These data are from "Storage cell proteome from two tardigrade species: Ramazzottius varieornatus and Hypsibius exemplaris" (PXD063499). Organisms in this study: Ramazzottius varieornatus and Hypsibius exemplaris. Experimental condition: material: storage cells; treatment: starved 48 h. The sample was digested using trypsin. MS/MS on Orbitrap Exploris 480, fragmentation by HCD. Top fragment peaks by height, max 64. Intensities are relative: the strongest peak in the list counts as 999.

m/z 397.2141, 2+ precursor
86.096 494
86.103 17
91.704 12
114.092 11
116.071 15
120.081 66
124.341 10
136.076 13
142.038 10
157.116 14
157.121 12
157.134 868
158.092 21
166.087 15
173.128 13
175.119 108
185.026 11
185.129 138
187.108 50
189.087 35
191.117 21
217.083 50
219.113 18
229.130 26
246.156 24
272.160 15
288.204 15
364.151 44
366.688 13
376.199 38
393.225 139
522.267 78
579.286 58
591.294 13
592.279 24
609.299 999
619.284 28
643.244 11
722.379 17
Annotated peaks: 175.119: y1 +R | 246.156: y2 +A | 393.225: y3 +F | 522.267: y4 +E | 609.299: y5 +S | 722.379: y6 +I | 185.129: b2 +AI | 272.160: b3 +S | 158.092: y1-NH3 | 229.130: y2-NH3 | 376.199: y3-NH3 | 591.294: y5-H2O | 157.134: a2 | 189.087: internal SE-CO | 191.117: internal FA-CO | 217.083: internal SE | 219.113: internal FA | 364.151: internal SEF | 86.096: imm. L/I | 120.081: imm. F
Peptide candidates:
  AISEFAR, 99%
Modified residues: none
Chemical formula: C35H56N10O11
Monoisotopic mass: 792.4130 Da
Mass error: +0.8 ppm
Explained intensity: 90%
Precursor neutral mass: 792.414 Da
Order not fixed by the main ion series: none